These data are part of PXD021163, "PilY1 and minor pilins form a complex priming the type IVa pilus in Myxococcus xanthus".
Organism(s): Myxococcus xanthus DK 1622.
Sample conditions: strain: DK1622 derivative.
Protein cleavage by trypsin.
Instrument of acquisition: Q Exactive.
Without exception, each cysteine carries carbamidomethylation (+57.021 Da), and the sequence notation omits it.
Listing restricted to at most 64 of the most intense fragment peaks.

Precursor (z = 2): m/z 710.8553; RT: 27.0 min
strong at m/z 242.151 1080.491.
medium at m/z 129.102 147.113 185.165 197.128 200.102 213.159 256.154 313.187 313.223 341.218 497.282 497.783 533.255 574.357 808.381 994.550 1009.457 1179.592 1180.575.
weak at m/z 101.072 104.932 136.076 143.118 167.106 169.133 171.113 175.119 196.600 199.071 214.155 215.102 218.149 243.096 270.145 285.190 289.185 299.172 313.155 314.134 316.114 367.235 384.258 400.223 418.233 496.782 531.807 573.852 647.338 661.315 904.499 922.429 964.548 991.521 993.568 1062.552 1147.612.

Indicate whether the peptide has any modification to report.
No, there is none to report.

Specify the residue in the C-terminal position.
Lysine (K).

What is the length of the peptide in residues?
Peptide length = 14 residues.

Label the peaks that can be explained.
b(3)+	242.15
y(10)+	1080.49
y(9)+	1009.46
y(1)-H2O+	129.10
a(4)+	313.22
b(4)+	341.22
y(7)+	808.38
int. LV-CO	185.17
y(1)+	147.11
y(5)+	533.26
int. LV	213.16
y(4)+	418.23
a(3)+	214.16
a(2)+	101.07
y(6)+	661.32
y(2)+	218.15
y(8)+	922.43
y(3)+	289.19
int. DEA	316.11
y(4)-H2O+	400.22
int. VA-CO	143.12
int. VA	171.11

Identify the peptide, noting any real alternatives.
  GALVASNFQDEAAK | 0.99

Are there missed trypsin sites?
No missed sites.

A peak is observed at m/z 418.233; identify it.
m/z 418.233 represents y(4)+, namely the last 4 residues (EAAK), charge 1+.